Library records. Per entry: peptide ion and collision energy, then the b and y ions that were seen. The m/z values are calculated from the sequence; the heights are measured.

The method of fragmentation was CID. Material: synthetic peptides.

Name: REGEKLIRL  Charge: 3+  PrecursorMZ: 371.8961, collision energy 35
201.147:3 "y(3) 2+"; 257.689:34 "y(4) 2+"; 286.151:15 "b(2)"; 288.203:20 "y(2)"; 300.659:3 "b(5) 2+"; 321.737:15 "y(5) 2+"; 343.172:31 "b(3)"; 357.201:44 "b(6) 2+"; 401.287:100 "y(3)"; 413.743:3 "b(7) 2+"
414.769:25 "y(7) 2+"; 472.215:66 "b(4)"; 491.793:2 "b(8) 2+"; 514.371:78 "y(4)"; 600.310:41 "b(5)"; 642.466:3 "y(5)"

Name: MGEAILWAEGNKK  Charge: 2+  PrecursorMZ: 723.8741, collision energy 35
275.208:2 "y(2)"; 318.112:7 "b(3)"; 389.149:21 "b(4)"; 446.272:15 "y(4)"; 473.261:2 "y(8) 2+"; 502.233:15 "b(5)"; 565.322:14 "y(10) 2+"; 575.315:17 "y(5)"; 615.317:13 "b(6)"; 629.843:9 "y(11) 2+"
646.352:46 "y(6)"; 658.354:15 "y(12) 2+"; 801.396:11 "b(7)"; 832.431:90 "y(7)"; 872.433:7 "b(8)"; 945.515:100 "y(8)"; 1001.476:7 "b(9)"; 1058.599:26 "y(9)"; 1129.636:8 "y(10)"; 1172.541:2 "b(11)"
1300.635:2 "b(12)"; 1315.700:3 "y(12)"

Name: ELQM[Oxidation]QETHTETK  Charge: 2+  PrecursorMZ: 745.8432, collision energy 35
248.160:40 "y(2)"; 377.203:20 "y(3)"; 478.251:60 "y(4)"; 560.751:27 "y(9) 2+"; 615.310:100 "y(5)"; 624.780:53 "y(10) 2+"; 646.286:13 "b(5)"; 672.790:7 "b(11) 2+"; 681.322:40 "y(11) 2+"; 716.357:80 "y(6)"
775.329:7 "b(6)"; 845.400:73 "y(7)"; 876.377:13 "b(7)"; 973.458:40 "y(8)"; 1013.436:27 "b(8)"; 1114.483:27 "b(9)"; 1120.494:53 "y(9)"; 1243.526:73 "b(10)"; 1344.574:20 "b(11)"

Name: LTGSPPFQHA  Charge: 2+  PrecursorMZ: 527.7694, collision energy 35
215.139:24 "b(2)"; 227.114:1 "y(2)"; 272.160:3 "b(3)"; 300.150:1 "y(5) 2+"; 348.677:16 "y(6) 2+"; 355.172:8 "y(3)"; 359.193:25 "b(4)"; 420.704:6 "y(8) 2+"; 456.245:8 "b(5)"; 471.227:14 "y(9) 2+"
483.246:17 "b(9) 2+"; 502.241:6 "y(4)"; 553.298:5 "b(6)"; 599.294:7 "y(5)"; 696.346:100 "y(6)"; 700.366:4 "b(7)"; 783.378:4 "y(7)"; 828.425:2 "b(8)"; 840.400:46 "y(8)"; 941.448:3 "y(9)"

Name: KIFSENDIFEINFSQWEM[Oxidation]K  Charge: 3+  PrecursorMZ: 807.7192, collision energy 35
242.186:1 "b(2)"; 294.148:12 "y(2)"; 360.190:1 "b(6) 2+"; 369.168:2 "y(5) 2+"; 389.255:3 "b(3)"; 412.684:2 "y(6) 2+"; 417.703:2 "b(7) 2+"; 423.191:29 "y(3)"; 476.287:2 "b(4)"; 486.218:10 "y(7) 2+"
543.240:13 "y(8) 2+"; 547.779:3 "b(9) 2+"; 599.782:19 "y(9) 2+"; 605.329:7 "b(5)"; 609.270:80 "y(4)"; 612.301:28 "b(10) 2+"; 664.303:5 "y(10) 2+"; 668.843:34 "b(11) 2+"; 719.372:12 "b(6)"; 725.864:44 "b(12) 2+"
737.329:43 "y(5)"; 794.379:4 "y(12) 2+"; 799.398:62 "b(13) 2+"; 824.361:100 "y(6)"; 834.399:25 "b(7)"; 842.914:18 "b(14) 2+"; 851.893:6 "y(13) 2+"; 906.944:41 "b(15) 2+"; 908.914:4 "y(14) 2+"; 947.483:34 "b(8)"
971.429:50 "y(7)"; 973.435:10 "y(15) 2+"; 999.983:38 "b(16) 2+"; 1016.951:4 "y(16) 2+"; 1064.505:43 "b(17) 2+"; 1085.472:47 "y(8)"; 1094.552:17 "b(9)"; 1138.022:61 "b(18) 2+"; 1147.028:4 "y(18) 2+"; 1198.556:13 "y(9)"
1223.594:31 "b(10)"; 1327.599:3 "y(10)"; 1336.678:14 "b(11)"; 1450.721:5 "b(12)"; 1474.667:3 "y(11)"; 1684.822:1 "b(14)"

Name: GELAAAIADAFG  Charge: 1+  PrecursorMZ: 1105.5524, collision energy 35
513.267:3 "b(6)"; 593.293:2 "y(6)"; 626.351:7 "b(7)"; 697.388:9 "b(8)"; 812.415:11 "b(9)"; 883.452:45 "b(10)"; 1030.520:100 "b(11)"

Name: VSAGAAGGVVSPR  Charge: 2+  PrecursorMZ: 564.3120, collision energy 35
175.119:3 "y(1)"; 187.108:1 "b(2)"; 272.172:18 "y(2)"; 315.166:2 "b(4)"; 359.204:65 "y(3)"; 386.203:13 "b(5)"; 407.233:1 "y(9) 2+"; 435.743:2 "y(10) 2+"; 457.241:21 "b(6)"; 458.272:40 "y(4)"
471.262:27 "y(11) 2+"; 514.262:15 "b(7)"; 557.341:5 "y(5)"; 571.283:2 "b(8)"; 614.362:29 "y(6)"; 670.352:19 "b(9)"; 671.383:100 "y(7)"; 742.421:60 "y(8)"; 769.420:42 "b(10)"; 813.458:10 "y(9)"
856.452:10 "b(11)"; 870.479:16 "y(10)"; 941.516:8 "y(11)"; 953.505:2 "b(12)"